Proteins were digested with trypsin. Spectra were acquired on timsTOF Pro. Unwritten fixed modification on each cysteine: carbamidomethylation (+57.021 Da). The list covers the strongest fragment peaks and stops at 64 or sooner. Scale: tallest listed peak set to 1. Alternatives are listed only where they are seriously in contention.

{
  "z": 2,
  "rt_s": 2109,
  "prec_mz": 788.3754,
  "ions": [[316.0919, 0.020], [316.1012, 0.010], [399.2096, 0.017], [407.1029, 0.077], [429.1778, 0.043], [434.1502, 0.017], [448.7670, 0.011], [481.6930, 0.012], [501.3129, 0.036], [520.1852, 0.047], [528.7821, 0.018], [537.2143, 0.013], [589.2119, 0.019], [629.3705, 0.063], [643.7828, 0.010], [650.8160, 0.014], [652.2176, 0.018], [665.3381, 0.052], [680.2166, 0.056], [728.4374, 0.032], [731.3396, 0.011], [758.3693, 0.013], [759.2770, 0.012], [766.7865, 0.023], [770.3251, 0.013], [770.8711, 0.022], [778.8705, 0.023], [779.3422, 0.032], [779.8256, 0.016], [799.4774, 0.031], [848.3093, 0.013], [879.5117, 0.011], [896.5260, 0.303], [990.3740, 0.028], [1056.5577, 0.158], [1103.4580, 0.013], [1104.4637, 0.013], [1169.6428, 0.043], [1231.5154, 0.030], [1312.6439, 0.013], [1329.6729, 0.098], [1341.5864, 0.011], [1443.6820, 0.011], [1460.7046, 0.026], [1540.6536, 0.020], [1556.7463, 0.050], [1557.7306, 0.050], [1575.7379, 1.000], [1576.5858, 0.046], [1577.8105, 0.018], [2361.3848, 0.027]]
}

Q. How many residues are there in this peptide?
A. Its length is 13 residues.

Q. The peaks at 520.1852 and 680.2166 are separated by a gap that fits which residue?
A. The match is cysteine (C) with carbamidomethylation: gap 160.0314, residue mass 160.0306.

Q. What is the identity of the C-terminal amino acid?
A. Lysine, i.e. K.

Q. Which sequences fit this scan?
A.
1. DMCLCPAVQTRPK [firm, 99%]

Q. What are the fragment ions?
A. 1575.7379 (precursor), 896.5260 (y8), 1056.5577 (y9), 1329.6729 (y11), 407.1029 (b3), 629.3705 (y5), 680.2166 (b5), 665.3381 (y11(2+)), 520.1852 (b4), 1169.6428 (y10), 501.3129 (y4), 728.4374 (y6), 799.4774 (y7), 1460.7046 (y12), 528.7821 (y9(2+)), 652.2176 (a5), 434.1502 (CLC internal), 1312.6439 (y11-NH3), 848.3093 (b7), 1443.6820 (y12-NH3), 448.7670 (y8(2+))

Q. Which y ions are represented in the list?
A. y4, y5, y6, y7, y8, y9, y10, y11 and y12.

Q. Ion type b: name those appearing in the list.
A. b3, b4, b5 and b7.

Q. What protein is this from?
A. Zgc:112265 (A0A8C1VDU9, Cyprinus carpio), residues 755 to 767 (shared; other genes: 6).

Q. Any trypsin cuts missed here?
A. No missed cleavages.